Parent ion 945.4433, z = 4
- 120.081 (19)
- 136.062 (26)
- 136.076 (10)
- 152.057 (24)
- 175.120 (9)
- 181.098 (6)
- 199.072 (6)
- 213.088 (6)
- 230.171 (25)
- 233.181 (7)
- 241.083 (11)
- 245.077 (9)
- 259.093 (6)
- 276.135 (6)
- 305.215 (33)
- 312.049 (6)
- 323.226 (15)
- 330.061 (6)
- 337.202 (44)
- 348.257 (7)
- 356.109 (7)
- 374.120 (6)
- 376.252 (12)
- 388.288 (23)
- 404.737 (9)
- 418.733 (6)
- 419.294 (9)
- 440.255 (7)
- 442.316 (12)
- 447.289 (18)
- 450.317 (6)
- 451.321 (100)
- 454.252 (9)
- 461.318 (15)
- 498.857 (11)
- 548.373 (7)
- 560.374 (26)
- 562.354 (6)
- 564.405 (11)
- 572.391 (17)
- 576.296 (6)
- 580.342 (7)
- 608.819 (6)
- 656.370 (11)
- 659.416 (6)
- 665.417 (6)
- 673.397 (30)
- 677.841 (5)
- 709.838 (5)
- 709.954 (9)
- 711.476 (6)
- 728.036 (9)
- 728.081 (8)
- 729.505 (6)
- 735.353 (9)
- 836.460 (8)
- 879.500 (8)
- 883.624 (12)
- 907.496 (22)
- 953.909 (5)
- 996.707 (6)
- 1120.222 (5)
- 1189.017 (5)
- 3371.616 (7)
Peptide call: [TMTpro]-RPDYAPM[Oxidation]ES[Phospho]S[Phospho]DEEDEEFQFIK[TMTpro]K[TMTpro]
Probability correct: 90%
Not ruled out: -
Modified residues: a TMTpro tag on the N-terminus, oxidation on M7, phosphorylation on S9, phosphorylation on S10, a TMTpro tag on K21 and a TMTpro tag on K22
Error: +2.6 ppm
Share of listed intensity explained: 54%
Bonds covered: 10 of 21
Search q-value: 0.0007
Order taken from the database: P2-D3, P6-M7, E8-E16, F17-Q18
Marked peaks: y1+ = 451.32 | b3++ = 337.20 | intact tag = 305.22 | b3+ = 673.40 | b5+ = 907.50 | imm F = 120.08 | y4++ = 572.39 | b1+ = 461.32 | y2++ = 442.32 | y2+ = 883.62 | y3++ = 498.86 | internal EE-H2O = 241.08 | b3-NH3+ = 656.37 | imm Y = 136.08 | b5++ = 454.25 | y6++ = 709.95 | internal DE = 245.08 | b4+ = 836.46 | a5+ = 879.50 | internal DEE-H2O = 356.11 | internal FQ = 276.14 | internal PD = 213.09 | y3+ = 996.71 | b4++ = 418.73 | internal DEE = 374.12 | internal EE = 259.09 | b7++ = 576.30

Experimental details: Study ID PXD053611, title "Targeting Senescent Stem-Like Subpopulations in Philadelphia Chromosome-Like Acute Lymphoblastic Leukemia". Organism: Mus musculus. The sample: run type: fraction series; material: leukemia cells from xenograft; health: CRLF2-rearranged Ph-like B-cell acute lymphoblastic leukemia; treatment: ruxolitinib in vivo; extract: TiO2 phosphopeptide enrichment; mixed channels: ruxolitinib 0, 3, 7, 28, 56 days in two xenograft models; fraction: 3. Digestion protease: trypsin. The peptide ions were fragmented by HCD; the mass spectrometer was Q Exactive HF.